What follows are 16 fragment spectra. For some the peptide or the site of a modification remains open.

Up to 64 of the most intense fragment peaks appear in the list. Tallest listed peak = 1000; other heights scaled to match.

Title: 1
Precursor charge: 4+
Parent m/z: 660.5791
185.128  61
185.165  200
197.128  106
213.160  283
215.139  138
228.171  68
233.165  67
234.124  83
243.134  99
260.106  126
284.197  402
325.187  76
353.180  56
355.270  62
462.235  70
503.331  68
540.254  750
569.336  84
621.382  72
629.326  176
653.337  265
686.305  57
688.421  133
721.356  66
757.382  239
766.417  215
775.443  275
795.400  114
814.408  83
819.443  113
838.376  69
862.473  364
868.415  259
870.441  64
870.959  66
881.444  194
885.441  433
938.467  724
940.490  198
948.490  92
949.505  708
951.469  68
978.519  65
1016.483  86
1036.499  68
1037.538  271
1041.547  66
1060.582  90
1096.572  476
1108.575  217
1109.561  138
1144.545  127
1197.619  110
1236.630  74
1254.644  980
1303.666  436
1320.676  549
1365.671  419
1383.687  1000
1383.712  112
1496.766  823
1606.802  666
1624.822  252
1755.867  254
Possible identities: unknown

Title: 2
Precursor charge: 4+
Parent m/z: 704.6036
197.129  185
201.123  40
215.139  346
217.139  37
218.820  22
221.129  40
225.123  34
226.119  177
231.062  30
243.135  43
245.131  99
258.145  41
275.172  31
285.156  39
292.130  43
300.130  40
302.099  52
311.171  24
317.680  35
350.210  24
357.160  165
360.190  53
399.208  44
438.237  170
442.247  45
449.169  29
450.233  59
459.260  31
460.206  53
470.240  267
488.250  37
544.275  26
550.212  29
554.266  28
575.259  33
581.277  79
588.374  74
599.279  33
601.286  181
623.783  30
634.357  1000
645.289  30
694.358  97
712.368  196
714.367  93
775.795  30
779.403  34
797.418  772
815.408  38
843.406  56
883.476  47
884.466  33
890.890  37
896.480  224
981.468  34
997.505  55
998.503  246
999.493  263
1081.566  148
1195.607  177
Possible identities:
#1 EIPQMIMLTFDDAINGQVYPVYQK via the M+2 peak: very likely, 90%
Calculated mass: 2812.3816 Da; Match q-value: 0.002; Organism: Nematostella vectensis; Order not shown by the fragments: E1-I2, P3-M5, L8-I14, G16-Q17, P20-V21, Q23-K24
Fragment matches: PV internal at 197.129, a2+ at 215.139, MI-CO internal at 217.139, b2-H2O+ at 225.123, PQ internal at 226.119, DD internal at 231.062, b2+ at 243.135, MI internal at 245.131, y2-NH3+ at 258.145, y2+ at 275.172, ING internal at 285.156, YQ internal at 292.130, NGQ internal at 300.130, DDA internal at 302.099, y5++ at 317.680, PQM internal at 357.160, VYP internal at 360.190, y6++ at 399.208, y3+ at 438.237, FDDA internal at 449.169, b4-H2O+ at 450.233, IMLT internal at 459.260, IPQM internal at 470.240, QVYP internal at 488.250, b5-H2O+ at 581.277, b5+ at 599.279, PQMIM internal at 601.286, y5+ at 634.357, b6-H2O+ at 694.358, b6+ at 712.368, PQMIML internal at 714.367, y6+ at 797.418, a7+ at 815.408, b7+ at 843.406, y7+ at 896.480, y9+ at 1081.566, y10+ at 1195.607

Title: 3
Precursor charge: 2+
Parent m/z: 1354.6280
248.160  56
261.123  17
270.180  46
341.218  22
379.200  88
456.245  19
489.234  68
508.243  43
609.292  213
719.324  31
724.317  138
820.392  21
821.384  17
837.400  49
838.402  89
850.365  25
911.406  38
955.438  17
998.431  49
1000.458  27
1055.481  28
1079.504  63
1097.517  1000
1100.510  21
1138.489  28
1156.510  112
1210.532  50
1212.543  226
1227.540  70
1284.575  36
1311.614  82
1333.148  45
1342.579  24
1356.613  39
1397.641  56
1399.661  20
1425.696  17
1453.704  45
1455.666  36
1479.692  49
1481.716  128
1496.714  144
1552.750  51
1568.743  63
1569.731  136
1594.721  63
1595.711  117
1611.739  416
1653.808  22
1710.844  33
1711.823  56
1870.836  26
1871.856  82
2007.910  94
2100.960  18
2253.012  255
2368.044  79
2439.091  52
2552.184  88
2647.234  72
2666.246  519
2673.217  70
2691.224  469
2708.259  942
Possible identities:
#1 (+43.01)-LIADGSTHC(+57.02)GTAGLVDPYLDTEMTK: likely, 70%
Fragment matches: y2+ at 248.160, PY internal at 261.123, b2+ at 270.180, b3+ at 341.218, y3+ at 379.200, b4+ at 456.245, DPYL internal at 489.234, y4+ at 508.243, y5+ at 609.292, PYLDTE internal at 719.324, y6+ at 724.317, b8-H2O+ at 820.392, y7+ at 837.400, b8+ at 838.402, b9+ at 998.431, y8+ at 1000.458, y9-H2O+ at 1079.504, y9+ at 1097.517, b11-H2O+ at 1138.489, b11+ at 1156.510, y10+ at 1212.543, b12+ at 1227.540, b13+ at 1284.575, y11+ at 1311.614, b14+ at 1397.641, y13+ at 1481.716, b15+ at 1496.714, y14+ at 1552.750, b16+ at 1611.739, y15+ at 1653.808, y17+ at 1870.836, b18+ at 1871.856, y18+ at 2007.910, y21+ at 2253.012, y22+ at 2368.044, y23+ at 2439.091, y24+ at 2552.184, parent+ at 2708.259

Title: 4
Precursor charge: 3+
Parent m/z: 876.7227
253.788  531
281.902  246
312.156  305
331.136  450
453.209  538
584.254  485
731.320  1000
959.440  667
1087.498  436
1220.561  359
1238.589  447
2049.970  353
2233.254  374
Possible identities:
#1 VGQTQSGGSQFEGFMQDIFMYDR: toss-up, 60%
Fragment matches: y3+ at 453.209, y4+ at 584.254, y5+ at 731.320, y7+ at 959.440, y8+ at 1087.498

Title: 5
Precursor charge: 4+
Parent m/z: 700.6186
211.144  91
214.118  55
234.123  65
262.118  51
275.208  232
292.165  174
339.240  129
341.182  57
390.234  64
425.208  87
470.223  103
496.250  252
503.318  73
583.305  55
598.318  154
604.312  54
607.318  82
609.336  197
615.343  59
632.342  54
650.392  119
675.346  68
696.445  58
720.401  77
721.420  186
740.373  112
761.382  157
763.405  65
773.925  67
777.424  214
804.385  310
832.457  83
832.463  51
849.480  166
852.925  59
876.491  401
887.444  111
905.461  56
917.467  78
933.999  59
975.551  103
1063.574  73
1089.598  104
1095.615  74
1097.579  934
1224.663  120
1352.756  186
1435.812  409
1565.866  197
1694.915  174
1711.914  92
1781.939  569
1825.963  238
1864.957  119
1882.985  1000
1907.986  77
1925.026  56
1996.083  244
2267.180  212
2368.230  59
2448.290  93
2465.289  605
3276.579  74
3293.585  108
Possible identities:
#1 (+43.01)-YKPTAAEITSENVKEFVQAFLDKK: long shot, 35%
Fragment matches: NV internal at 214.118, y2+ at 275.208, PTAA internal at 341.182, y3+ at 390.234, PTAAE internal at 470.223, y4+ at 503.318, PTAAEI internal at 583.305, b5+ at 604.312, y5+ at 650.392, b6+ at 675.346, y6+ at 721.420, b7+ at 804.385, y7-NH3+ at 832.457, y7+ at 849.480, b15++ at 852.925, b8+ at 917.467, y9+ at 1095.615, y10+ at 1224.663, y11+ at 1352.756, y13+ at 1565.866, y14+ at 1694.915, y15+ at 1781.939, y16-H2O+ at 1864.957, y16+ at 1882.985, y17+ at 1996.083, y20+ at 2267.180, y21+ at 2368.230, y22-NH3+ at 2448.290, y22+ at 2465.289

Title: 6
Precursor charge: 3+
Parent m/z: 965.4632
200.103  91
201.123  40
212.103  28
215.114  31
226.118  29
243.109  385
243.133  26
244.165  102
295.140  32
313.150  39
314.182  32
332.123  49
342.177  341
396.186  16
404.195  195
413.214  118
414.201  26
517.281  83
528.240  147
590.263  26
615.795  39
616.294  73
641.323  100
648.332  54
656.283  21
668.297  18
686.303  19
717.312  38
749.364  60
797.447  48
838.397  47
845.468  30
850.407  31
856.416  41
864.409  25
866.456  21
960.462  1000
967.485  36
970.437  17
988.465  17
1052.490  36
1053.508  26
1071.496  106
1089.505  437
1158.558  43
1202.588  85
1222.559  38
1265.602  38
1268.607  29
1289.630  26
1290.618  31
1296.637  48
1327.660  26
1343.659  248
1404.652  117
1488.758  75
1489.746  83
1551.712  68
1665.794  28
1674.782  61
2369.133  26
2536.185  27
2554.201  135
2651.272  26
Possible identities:
#1 (+43.01)-AQVADINTMDKLFDSIEPNTMLC(+57.02)PK: very likely, 85%
Calculated mass: 2893.3660 Da; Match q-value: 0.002; Organism: Nematostella vectensis; Order not shown by the fragments: A1-Q2, N7-T8, M9-K11, P18-N19, T20-M21, P24-K25
Fragment matches: SI internal at 201.123, PN internal at 212.103, a2+ at 215.114, b2+ at 243.109, IE internal at 243.133, y2+ at 244.165, PNT-H2O internal at 295.140, PNT internal at 313.150, a3+ at 314.182, b3+ at 342.177, b4-NH3+ at 396.186, y3+ at 404.195, b4+ at 413.214, QVAD internal at 414.201, y4+ at 517.281, b5+ at 528.240, b11++ at 615.795, b6+ at 641.323, y6+ at 749.364, b8-H2O+ at 838.397, b8+ at 856.416, y8+ at 960.462, b9-NH3+ at 970.437, y9-H2O+ at 1071.496, y9+ at 1089.505, y10+ at 1202.588, y11+ at 1289.630, b12+ at 1343.659, y12+ at 1404.652, y13+ at 1551.712, b15-H2O+ at 1674.782, y22-NH3+ at 2536.185

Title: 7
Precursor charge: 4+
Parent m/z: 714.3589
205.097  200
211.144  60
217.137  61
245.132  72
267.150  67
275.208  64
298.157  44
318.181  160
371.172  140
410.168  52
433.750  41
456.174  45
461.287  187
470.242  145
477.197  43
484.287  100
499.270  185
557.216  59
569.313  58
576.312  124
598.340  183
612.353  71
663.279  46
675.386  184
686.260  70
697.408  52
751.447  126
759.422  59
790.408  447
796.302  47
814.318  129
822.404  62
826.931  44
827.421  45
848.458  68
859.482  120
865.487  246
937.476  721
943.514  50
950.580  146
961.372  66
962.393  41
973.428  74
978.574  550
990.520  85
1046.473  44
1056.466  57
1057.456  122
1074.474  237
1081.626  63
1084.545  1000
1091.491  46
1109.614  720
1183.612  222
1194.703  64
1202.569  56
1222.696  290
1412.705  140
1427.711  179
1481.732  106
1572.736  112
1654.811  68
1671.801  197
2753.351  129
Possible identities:
#1 TPDNEEQFLKPLC(+57.02)VVFFDVDWKK: likely, 75%
Fragment matches: PL internal at 211.144, y2+ at 275.208, PLC(+57.02) internal at 371.172, b4-H2O+ at 410.168, PDNE internal at 456.174, y3+ at 461.287, PLC(+57.02)V internal at 470.242, FDVD internal at 477.197, KPLC(+57.02) internal at 499.270, b5+ at 557.216, PLC(+57.02)VV internal at 569.313, y4+ at 576.312, y5+ at 675.386, b6+ at 686.260, y6+ at 790.408, b7-H2O+ at 796.302, b7+ at 814.318, y13++ at 826.931, y7+ at 937.476, a9+ at 1046.473, b9-H2O+ at 1056.466, b9-NH3+ at 1057.456, b9+ at 1074.474, y8+ at 1084.545, y9+ at 1183.612, b10+ at 1202.569, b12+ at 1412.705, parent++ at 1427.711, b13+ at 1572.736, b14+ at 1671.801, y22+ at 2753.351

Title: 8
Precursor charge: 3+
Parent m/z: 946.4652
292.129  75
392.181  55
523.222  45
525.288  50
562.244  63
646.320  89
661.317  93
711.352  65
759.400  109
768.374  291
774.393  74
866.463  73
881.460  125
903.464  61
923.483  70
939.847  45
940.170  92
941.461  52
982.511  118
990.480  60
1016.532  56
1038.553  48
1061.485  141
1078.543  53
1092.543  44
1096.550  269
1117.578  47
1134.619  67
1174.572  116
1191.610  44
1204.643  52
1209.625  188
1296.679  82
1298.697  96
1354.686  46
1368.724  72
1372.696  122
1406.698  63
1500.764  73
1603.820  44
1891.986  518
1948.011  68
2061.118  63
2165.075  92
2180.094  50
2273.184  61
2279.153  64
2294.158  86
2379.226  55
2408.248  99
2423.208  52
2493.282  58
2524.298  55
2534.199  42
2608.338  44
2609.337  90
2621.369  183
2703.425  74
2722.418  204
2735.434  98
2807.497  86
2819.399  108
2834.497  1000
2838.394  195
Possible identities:
#1 (+43.01)-DGTVKDSPFAIYQYLNTIGGEHGVGR: likely, 65%
Fragment matches: y5+ at 525.288, y7+ at 711.352, y8+ at 768.374, y9+ at 881.460, y10+ at 982.511, b10+ at 1061.485, y11-H2O+ at 1078.543, b20++ at 1092.543, y11+ at 1096.550, b11+ at 1174.572, y12-H2O+ at 1191.610, y12+ at 1209.625, y13-H2O+ at 1354.686, y13+ at 1372.696, y14+ at 1500.764

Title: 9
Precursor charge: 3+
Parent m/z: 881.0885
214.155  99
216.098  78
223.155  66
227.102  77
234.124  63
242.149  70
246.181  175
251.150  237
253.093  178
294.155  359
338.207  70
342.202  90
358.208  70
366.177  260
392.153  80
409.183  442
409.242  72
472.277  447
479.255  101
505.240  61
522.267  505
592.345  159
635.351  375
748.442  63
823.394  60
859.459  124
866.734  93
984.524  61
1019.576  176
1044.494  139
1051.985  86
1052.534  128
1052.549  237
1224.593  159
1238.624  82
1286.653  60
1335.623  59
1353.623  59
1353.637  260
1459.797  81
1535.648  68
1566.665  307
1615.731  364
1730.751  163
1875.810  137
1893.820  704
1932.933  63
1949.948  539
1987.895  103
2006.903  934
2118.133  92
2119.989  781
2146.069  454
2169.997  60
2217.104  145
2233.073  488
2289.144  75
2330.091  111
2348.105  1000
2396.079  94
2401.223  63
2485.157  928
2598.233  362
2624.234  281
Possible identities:
#1 GHLDNISNNMFIGAINIENDTPNK: toss-up, 40%
#2 TAPDDSGSPIQDHYHDILYGTPLK via the M+1 peak: long shot, 5%
More than one sequence is compatible with the scan.
Fragment matches, assuming the first: y3+ at 358.208, y7++ at 409.183, y9+ at 1044.494

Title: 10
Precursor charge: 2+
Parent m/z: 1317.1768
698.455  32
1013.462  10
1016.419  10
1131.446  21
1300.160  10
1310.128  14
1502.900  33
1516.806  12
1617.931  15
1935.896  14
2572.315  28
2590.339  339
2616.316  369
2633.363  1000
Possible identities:
#1 (+43.01)-SMPGNTNRDDVHVNILEPVIITR: long shot, 30%
Fragment matches: y6+ at 698.455, b9+ at 1016.419, b10+ at 1131.446, y13+ at 1502.900, y14+ at 1617.931, b17+ at 1935.896

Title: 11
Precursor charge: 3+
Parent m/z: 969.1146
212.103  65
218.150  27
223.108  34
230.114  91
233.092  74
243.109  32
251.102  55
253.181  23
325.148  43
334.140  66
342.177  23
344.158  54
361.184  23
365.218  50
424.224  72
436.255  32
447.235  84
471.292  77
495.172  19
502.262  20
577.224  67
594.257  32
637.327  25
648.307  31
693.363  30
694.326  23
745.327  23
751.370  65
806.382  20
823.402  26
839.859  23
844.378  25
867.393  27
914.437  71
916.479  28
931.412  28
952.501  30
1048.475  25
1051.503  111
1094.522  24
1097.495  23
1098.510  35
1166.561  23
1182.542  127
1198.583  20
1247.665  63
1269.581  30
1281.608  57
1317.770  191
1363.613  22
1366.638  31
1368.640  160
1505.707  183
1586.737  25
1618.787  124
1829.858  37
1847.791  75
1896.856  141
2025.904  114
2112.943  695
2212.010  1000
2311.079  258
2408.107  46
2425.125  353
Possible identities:
#1 YSTQNVVSEYDLHSVMHYSNNAFAK via the M+1 peak: near certain, 99%
Calculated mass: 2903.3185 Da; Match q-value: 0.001; Organism: Nematostella vectensis; Order not shown by the fragments: Y1-S2, T3-Q4, S19-N21, A24-K25
Fragment matches: TQ-H2O internal at 212.103, y2+ at 218.150, a2+ at 223.108, TQ internal at 230.114, b2-H2O+ at 233.092, QN internal at 243.109, b2+ at 251.102, b3-H2O+ at 334.140, QNV internal at 342.177, TQN internal at 344.158, y3+ at 365.218, y4+ at 436.255, SEYD internal at 495.172, b5-NH3+ at 577.224, b5+ at 594.257, y7+ at 751.370, y15++ at 867.393, y8+ at 914.437, y18-NH3++ at 1048.475, y9+ at 1051.503, y19-H2O++ at 1097.495, y10+ at 1182.542, y11+ at 1281.608, y12+ at 1368.640, y13+ at 1505.707, y14+ at 1618.787, y16+ at 1896.856, y17+ at 2025.904, y18+ at 2112.943, y19+ at 2212.010, y20+ at 2311.079, y21-NH3+ at 2408.107, y21+ at 2425.125

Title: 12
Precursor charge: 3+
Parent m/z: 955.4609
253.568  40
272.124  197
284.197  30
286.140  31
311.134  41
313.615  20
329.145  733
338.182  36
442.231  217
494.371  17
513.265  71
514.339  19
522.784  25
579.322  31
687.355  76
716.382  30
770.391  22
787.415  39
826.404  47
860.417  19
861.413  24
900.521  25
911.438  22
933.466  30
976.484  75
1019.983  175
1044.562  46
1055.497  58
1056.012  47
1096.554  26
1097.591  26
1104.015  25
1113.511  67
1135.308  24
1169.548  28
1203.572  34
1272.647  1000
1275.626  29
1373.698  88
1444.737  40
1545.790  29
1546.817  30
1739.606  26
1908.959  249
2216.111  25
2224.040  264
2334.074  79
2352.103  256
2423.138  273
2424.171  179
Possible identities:
#1 (+43.01)-DLGLAQNASSSTMTATPMGSLAHQIYR: very likely, 90%
Calculated mass: 2863.3593 Da; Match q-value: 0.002; Organism: Nematostella vectensis; Order not shown by the fragments: D1-L2, S9-M13, P17-M18, G19-L21, Q24-I25, Y26-R27
Fragment matches: b2+ at 272.124, LGL internal at 284.197, b3-H2O+ at 311.134, b3+ at 329.145, y2+ at 338.182, b4+ at 442.231, b5+ at 513.265, y9++ at 522.784, y4+ at 579.322, y12++ at 687.355, y5+ at 716.382, y6-NH3+ at 770.391, y6+ at 787.415, b8+ at 826.404, y19++ at 1019.983, y9+ at 1044.562, y20++ at 1055.497, y21-NH3++ at 1104.015, y23-NH3++ at 1203.572, y11+ at 1272.647, y12+ at 1373.698, y13+ at 1444.737, y14+ at 1545.790, y21+ at 2224.040, y22-H2O+ at 2334.074, y22+ at 2352.103, y23+ at 2423.138

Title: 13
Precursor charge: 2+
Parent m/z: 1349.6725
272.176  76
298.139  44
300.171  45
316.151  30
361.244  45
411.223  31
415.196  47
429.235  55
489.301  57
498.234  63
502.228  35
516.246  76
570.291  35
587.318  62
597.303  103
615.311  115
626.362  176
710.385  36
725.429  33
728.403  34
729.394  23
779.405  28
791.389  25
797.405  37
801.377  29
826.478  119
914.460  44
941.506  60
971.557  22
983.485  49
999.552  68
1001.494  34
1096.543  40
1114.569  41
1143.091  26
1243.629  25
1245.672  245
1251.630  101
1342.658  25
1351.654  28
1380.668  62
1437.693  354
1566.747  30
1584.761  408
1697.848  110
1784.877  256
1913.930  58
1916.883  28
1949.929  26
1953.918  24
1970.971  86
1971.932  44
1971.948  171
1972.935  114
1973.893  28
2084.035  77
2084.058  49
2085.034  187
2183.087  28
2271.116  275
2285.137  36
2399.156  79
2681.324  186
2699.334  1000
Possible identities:
#1 WIDTVLGESIFGEN(-17.03)GGVDTVHQTLK: likely, 70%
Fragment matches: a2+ at 272.176, DTV-H2O internal at 298.139, b2+ at 300.171, DTV internal at 316.151, y3+ at 361.244, b3+ at 415.196, IDTV internal at 429.235, y4+ at 489.301, b4-H2O+ at 498.234, b4+ at 516.246, a5+ at 587.318, b5-H2O+ at 597.303, b5+ at 615.311, y5+ at 626.362, b6-H2O+ at 710.385, y6+ at 725.429, b6+ at 728.403, y7+ at 826.478, b8+ at 914.460, y8+ at 941.506, b9-H2O+ at 983.485, b9+ at 1001.494, b10+ at 1114.569, b11-H2O+ at 1243.629, y12+ at 1251.630, y13+ at 1380.668, y14+ at 1437.693, y15-H2O+ at 1566.747, y15+ at 1584.761, y16+ at 1697.848, y17+ at 1784.877, y18+ at 1913.930, y19-NH3+ at 1953.918, b19+ at 1973.893, y20+ at 2084.035, y20+ iso1 at 2085.034, y21+ at 2183.087, y23+ at 2399.156

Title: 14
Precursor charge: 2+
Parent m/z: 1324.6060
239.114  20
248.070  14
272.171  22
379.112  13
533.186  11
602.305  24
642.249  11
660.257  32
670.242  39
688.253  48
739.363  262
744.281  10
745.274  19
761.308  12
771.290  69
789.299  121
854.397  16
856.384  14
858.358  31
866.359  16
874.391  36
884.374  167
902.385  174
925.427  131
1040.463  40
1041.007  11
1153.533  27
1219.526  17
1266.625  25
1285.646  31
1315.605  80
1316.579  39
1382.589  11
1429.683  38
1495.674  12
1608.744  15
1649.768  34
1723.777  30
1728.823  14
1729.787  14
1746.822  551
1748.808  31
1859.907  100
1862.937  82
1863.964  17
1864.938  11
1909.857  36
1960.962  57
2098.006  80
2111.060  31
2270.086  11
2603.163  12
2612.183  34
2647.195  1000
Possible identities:
#1 SC(+57.02)MATHTLPGYYLLDADHGSWPR: likely, 75%
Fragment matches: TH internal at 239.114, b2+ at 248.070, y2+ at 272.171, b3+ at 379.112, b5-H2O+ at 533.186, y5+ at 602.305, a6+ at 660.257, b6-H2O+ at 670.242, b6+ at 688.253, y6+ at 739.363, a7+ at 761.308, b7-H2O+ at 771.290, b7+ at 789.299, y7+ at 854.397, a8+ at 874.391, b8-H2O+ at 884.374, b8+ at 902.385, y8+ at 925.427, y9+ at 1040.463, y18-NH3++ at 1041.007, y10+ at 1153.533, b11+ at 1219.526, y11+ at 1266.625, parent-H2O++ at 1315.605, b12+ at 1382.589, y12+ at 1429.683, b13+ at 1495.674, b14+ at 1608.744, y14+ at 1649.768, b15+ at 1723.777, y15-H2O+ at 1728.823, y15-NH3+ at 1729.787, y15+ at 1746.822, y16+ at 1859.907, b17+ at 1909.857, y17+ at 1960.962, y18+ at 2098.006, y20+ at 2270.086

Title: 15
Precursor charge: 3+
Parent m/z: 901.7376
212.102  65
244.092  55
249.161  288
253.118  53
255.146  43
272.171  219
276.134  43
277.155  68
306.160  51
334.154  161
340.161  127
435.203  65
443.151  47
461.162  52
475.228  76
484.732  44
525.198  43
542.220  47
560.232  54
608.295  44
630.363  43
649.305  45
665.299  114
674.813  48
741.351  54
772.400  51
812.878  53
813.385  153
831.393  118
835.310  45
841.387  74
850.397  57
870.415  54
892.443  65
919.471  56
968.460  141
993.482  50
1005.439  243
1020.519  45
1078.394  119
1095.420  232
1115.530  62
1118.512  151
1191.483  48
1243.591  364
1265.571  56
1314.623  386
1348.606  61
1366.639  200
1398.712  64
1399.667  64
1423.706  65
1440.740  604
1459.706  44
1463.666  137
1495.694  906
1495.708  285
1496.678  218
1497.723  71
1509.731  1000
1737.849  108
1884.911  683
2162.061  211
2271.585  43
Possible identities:
#1 SGNSDVYENEIPGGQYTNLHFQAY: very likely, 90%
Calculated mass: 2702.1885 Da; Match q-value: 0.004; Order not shown by the fragments: S1-D5, Y7-E10, P12-Y16, N18-L19, H20-Q22, A23-Y24
Fragment matches: PGG internal at 212.102, y2+ at 253.118, PGGQ internal at 340.161, b5-H2O+ at 443.151, b5+ at 461.162, b6-H2O+ at 542.220, b6+ at 560.232, y5+ at 665.299, b8-NH3+ at 835.310, y7+ at 892.443, y8+ at 993.482, b10-NH3+ at 1078.394, b10+ at 1095.420, b11-NH3+ at 1191.483, y13+ at 1495.694

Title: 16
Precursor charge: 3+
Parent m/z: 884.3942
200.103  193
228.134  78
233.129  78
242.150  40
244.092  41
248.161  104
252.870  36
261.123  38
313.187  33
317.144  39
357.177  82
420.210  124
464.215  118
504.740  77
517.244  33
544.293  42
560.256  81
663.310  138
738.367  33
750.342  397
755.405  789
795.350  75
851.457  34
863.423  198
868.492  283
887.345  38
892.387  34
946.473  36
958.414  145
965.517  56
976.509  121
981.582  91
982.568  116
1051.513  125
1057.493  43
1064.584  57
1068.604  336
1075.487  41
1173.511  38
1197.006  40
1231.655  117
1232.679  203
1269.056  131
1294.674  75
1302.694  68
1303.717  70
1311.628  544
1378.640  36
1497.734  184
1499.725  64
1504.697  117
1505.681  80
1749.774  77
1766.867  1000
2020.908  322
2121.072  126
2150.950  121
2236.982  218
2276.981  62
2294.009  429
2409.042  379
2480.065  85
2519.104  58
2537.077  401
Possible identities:
#1 IGADGSESENSVGFKDVYEEFNEK via the M+1 peak: very likely, 85%
Calculated mass: 2649.1718 Da; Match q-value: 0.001; Organism: Nematostella vectensis; Order not shown by the fragments: S8-V12, G13-D16, E19-K24
Fragment matches: b3+ at 242.150, GAD internal at 244.092, b4+ at 357.177, y6+ at 795.350, y7+ at 958.414, y8+ at 1057.493, y18++ at 1075.487, y23++ at 1269.056, y12+ at 1504.697, y17+ at 2020.908, y19+ at 2236.982, y20-NH3+ at 2276.981, y20+ at 2294.009, y21+ at 2409.042, y22+ at 2480.065, y23-H2O+ at 2519.104, y23+ at 2537.077

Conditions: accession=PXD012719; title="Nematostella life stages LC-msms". Sample species: Nematostella vectensis. Cleaved with trypsin. Instrument | Q Exactive. Where isotope peaks gave a fragment's charge, it was converted to its singly charged m/z.